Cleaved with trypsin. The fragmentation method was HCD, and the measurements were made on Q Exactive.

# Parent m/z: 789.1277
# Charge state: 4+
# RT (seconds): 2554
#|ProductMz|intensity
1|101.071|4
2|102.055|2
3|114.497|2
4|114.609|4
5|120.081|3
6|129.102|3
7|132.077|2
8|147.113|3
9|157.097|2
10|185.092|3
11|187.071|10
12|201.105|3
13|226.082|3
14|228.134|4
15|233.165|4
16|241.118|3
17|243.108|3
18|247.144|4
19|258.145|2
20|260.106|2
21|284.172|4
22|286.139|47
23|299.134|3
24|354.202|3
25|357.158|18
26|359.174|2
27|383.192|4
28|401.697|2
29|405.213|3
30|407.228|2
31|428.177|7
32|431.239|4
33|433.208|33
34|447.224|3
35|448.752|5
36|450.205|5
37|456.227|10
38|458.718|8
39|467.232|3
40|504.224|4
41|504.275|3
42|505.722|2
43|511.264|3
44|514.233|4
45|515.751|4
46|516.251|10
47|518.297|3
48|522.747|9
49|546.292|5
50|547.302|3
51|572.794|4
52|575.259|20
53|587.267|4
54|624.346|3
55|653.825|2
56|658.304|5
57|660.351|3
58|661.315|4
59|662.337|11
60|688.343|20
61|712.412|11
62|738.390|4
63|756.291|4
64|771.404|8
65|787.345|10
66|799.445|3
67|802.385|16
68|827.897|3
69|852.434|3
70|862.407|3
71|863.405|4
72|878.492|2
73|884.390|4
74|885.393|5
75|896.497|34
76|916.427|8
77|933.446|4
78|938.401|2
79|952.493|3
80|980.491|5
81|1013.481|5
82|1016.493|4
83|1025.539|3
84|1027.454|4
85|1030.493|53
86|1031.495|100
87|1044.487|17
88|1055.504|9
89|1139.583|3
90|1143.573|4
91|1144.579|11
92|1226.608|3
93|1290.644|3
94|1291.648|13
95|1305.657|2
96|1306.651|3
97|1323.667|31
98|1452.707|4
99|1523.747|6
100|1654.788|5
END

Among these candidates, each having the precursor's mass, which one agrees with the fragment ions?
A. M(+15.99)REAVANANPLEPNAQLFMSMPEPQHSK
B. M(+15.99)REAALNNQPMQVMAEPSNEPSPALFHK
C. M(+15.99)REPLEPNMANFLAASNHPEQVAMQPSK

B; M(+15.99)REAALNNQPMQVMAEPSNEPSPALFHK.

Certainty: 0.99
Interpreted peaks: y1 147.113, y2 284.172, y3 431.239, y6 712.412, y7 799.445, y8 896.497, y8^2 448.752, y9 1025.539, y10 1139.583, y11 1226.608, y12 1323.667, y12^2 662.337, y13 1452.707, y14 1523.747, y15 1654.788, y15^2 827.897, y19^2 1055.504, b4 504.224, b5 575.259, b6 688.343, b7 802.385, b7^2 401.697, b8 916.427, b8^2 458.718, b9 1044.487, b9^2 522.747, y1-H2O 129.102, y8-H2O 878.492, y12-H2O 1305.657, y12-NH3 1306.651, y12-NH3^2 653.825, b5-CH4SO 511.264, b6-CH4SO 624.346, b7-CH4SO 738.390, b8-CH4SO 852.434, b8-NH3^2 450.205, b9-CH4SO 980.491, b9-NH3 1027.454, b9-NH3^2 514.233, a6 660.351, a9 1016.493, internal PSN 299.134, internal QPM 357.158, internal MQV 359.174, internal EPSN 428.177, internal PMQV 456.227, internal PMQVM 587.267, internal PMQVMA 658.304, imm(Q) 101.071, imm(E) 102.055, imm(F) 120.081
Probable second peptide in the scan: DAVFIPAGWDNDKK (2+), giving b2 187.071, b3 286.139, b4 433.208, y4 504.275, b5 546.292, b8 771.404, y7 862.407, y8 933.446, y9 1030.493, y10 1143.573, y11 1290.644